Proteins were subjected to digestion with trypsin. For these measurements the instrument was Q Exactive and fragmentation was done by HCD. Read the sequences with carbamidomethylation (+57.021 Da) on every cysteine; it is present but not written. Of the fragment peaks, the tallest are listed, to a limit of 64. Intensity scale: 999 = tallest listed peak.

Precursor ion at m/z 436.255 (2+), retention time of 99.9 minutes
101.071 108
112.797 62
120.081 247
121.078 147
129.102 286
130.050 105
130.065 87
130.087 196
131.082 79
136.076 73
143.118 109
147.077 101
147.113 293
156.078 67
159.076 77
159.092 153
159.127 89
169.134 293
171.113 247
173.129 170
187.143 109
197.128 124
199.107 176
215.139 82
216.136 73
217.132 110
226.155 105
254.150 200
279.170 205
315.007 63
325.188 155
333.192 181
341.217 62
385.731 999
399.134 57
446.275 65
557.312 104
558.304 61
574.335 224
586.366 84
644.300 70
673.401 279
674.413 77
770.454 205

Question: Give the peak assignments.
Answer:
  101.071 immonium Q
  129.102 y1-H2O
  130.087 y1-NH3
  147.113 y1
  159.092 immonium W
  169.134 internal PV-CO
  171.113 a2
  197.128 internal PV
  199.107 b2
  325.188 internal PVQ
  333.192 y2
  341.217 internal VQL
  385.731 y6 2+
  446.275 y3
  557.312 y4-NH3
  574.335 y4
  673.401 y5
  770.454 y6

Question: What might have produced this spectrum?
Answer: TPVQLWK (confident, 99%)

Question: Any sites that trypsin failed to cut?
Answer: It has none.

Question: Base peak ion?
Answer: The peak at m/z 385.731 is y6 2+: the last 6 residues (PVQLWK), charge 2+.

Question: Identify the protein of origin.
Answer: Legume lectin domain-containing protein (LOC112279185, A9SGF7), residues 86 to 92.